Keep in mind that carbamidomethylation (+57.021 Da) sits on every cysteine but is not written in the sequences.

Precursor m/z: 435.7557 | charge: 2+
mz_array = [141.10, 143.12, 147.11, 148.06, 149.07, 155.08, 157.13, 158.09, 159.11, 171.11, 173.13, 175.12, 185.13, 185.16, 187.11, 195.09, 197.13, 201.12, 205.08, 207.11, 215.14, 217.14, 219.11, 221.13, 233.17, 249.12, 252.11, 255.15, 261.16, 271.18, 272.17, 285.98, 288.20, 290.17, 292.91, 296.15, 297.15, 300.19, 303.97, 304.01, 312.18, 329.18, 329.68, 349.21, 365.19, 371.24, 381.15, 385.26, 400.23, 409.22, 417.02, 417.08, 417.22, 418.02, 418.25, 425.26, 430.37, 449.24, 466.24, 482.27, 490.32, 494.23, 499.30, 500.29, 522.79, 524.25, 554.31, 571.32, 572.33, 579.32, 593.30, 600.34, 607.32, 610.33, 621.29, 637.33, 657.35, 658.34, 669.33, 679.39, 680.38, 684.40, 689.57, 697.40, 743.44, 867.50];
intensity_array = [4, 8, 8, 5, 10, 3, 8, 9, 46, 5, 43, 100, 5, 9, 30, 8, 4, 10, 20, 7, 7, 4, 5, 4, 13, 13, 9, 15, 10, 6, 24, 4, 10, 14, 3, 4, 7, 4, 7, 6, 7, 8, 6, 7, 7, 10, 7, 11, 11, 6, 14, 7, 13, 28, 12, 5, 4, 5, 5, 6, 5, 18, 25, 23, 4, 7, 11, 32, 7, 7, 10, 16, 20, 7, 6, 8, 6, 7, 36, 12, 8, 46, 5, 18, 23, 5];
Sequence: SVLAEVPR - 0.99
Mods: none | Molecular formula: C38H67N11O12 | Explained intensity: 33% | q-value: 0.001 | Protein match: Copine-7 (CPNE7, F1MZS0) | Protein's organism: Bos taurus | Precursor neutral mass: 869.497 Da | Residues the ladder does not order: S1-V2
Labelled peaks:
- y(1)-NH3, 158.09
- a(2), 159.11
- y(1), 175.12
- b(2), 187.11
- y(2)-NH3, 255.15
- y(2), 272.17
- b(3), 300.19
- y(3), 371.24
- y(4)-H2O, 482.27
- y(4), 500.29
- y(5), 571.32
- y(6), 684.40
Looks chimeric with: LEGHGLPTNLPR (3+, m/z 435.24): y(3) 385.26, b(5) 494.23, y(4) 499.30, y(5) 600.34, b(6) 607.32, y(6) 697.40, y(8) 867.50

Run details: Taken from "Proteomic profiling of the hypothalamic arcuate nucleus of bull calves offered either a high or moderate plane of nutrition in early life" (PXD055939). The sample was sourced from Bos taurus. Sample conditions: material: hypothalamic arcuate nucleus. Digest: trypsin. Instrument: Q Exactive HF, HCD.